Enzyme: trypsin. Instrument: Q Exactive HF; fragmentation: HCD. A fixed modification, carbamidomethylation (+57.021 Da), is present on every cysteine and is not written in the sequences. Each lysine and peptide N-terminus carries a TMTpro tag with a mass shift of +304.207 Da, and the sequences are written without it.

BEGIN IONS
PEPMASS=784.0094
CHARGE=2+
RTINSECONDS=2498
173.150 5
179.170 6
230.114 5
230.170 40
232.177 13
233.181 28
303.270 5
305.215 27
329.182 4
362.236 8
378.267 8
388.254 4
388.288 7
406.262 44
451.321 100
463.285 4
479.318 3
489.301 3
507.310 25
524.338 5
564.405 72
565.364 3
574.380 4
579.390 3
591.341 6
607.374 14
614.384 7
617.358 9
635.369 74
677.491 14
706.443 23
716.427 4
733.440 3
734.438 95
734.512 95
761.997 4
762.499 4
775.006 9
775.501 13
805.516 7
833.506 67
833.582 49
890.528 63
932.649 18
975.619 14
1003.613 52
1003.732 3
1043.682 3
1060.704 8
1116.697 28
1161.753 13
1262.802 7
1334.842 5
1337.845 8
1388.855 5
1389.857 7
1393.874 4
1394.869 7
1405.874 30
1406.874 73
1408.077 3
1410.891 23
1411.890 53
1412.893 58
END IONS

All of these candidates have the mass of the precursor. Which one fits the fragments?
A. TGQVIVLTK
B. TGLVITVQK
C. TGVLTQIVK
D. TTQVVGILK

Answer: D, TTQVVGILK. Matched b and y ions: 6 for A, 6 for B, 5 for C and 16 for D.

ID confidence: almost certain
Assigned peaks: int. TQ = 230.114, cleaved tag = 305.215, int. TQV = 329.182, a1 = 378.267, b1 = 406.262, y1 = 451.321, a2 = 479.318, b2-H2O = 489.301, b2 = 507.310, y2 = 564.405, a3 = 607.374, b3-H2O = 617.358, b3 = 635.369, y3 = 677.491, a4 = 706.443, b4-H2O = 716.427, b4 = 734.438, y4 = 734.512, precursor-H2O²⁺ = 775.006, precursor-NH3²⁺ = 775.501, a5 = 805.516, b5 = 833.506, y5 = 833.582, b6 = 890.528, y6 = 932.649, a7 = 975.619, b7 = 1003.613, y7-NH3 = 1043.682, y7 = 1060.704, b8 = 1116.697, y8 = 1161.753